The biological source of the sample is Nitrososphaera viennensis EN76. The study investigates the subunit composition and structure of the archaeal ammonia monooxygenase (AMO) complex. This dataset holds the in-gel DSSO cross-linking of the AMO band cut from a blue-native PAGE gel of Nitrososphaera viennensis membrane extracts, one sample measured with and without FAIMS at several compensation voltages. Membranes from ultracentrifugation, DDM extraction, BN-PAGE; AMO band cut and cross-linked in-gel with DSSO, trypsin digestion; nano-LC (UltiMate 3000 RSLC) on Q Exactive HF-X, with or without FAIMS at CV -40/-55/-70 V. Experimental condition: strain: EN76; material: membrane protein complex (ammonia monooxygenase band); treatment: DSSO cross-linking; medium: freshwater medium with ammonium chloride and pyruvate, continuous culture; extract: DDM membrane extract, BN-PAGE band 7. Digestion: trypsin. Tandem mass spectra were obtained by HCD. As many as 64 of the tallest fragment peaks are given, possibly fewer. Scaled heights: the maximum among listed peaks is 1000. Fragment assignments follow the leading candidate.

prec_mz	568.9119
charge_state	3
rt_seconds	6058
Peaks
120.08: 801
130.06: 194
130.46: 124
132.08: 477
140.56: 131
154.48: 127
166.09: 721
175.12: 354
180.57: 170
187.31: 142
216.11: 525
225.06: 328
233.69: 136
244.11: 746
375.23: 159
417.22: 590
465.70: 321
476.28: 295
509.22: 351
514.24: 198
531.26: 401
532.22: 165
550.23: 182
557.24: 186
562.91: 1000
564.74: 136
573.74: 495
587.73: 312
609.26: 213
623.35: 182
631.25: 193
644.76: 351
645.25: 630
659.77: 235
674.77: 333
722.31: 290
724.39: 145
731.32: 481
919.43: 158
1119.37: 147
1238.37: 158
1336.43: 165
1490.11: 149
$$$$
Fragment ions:
ion	m/z
y1	175.12
y4	417.22
y5	531.26
y11++	631.25
y12++	674.77
y13++	731.32
b2	244.11
y5-NH3	514.24
y13-H2O++	722.31
a2	216.11
precursor-H2O+++	562.91
immonium F	120.08
First choice: GWLSLFSESENAGNR + a calcium ion in place of two protons (+37.947 Da) (site open) [tentative]